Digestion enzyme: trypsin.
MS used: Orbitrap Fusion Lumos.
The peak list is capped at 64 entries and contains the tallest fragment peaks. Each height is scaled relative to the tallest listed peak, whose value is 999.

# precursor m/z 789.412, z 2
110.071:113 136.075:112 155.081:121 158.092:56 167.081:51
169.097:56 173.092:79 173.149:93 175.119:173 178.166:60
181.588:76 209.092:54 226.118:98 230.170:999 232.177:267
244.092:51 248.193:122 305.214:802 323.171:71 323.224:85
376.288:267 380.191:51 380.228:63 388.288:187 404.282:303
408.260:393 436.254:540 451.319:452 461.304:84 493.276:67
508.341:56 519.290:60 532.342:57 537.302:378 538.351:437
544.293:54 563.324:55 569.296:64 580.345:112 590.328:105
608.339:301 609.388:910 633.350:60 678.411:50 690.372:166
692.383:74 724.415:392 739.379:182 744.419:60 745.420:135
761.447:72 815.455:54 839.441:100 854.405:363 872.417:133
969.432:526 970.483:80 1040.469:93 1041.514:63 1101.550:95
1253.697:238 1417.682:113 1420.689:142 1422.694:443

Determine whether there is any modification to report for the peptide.
Yes. Modification(s): a TMTpro tag on the N-terminus, deamidation on N6 and a TMTpro tag on K9.

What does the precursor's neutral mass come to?
1576.809 Da. Working: subtract the proton mass 1.00728 from the m/z, then multiply by 2.

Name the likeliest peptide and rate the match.
[TMTpro]-MTAMDN[Deamidated]ASK[TMTpro]
Certainty: 99%

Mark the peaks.
internal-TA-H2O	155.081
internal-TA	173.092
cleaved tag	305.214
a1+	408.260
b1+	436.254
y1+	451.319
b2-H2O+	519.290
b2+	537.302
y2+	538.351
a3+	580.345
b3-H2O+	590.328
b3+	608.339
y3+	609.388
y4+	724.415
b4+	739.379
y5+	839.441
b5+	854.405
b6+	969.432
y6+	970.483
b7+	1040.469
y7+	1041.514

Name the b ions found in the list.
b1, b2, b3, b4, b5, b6 and b7.

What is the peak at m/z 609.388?
The ion observed at m/z 609.388 is y3+. It represents the last 3 residues (ASK), charge 1+.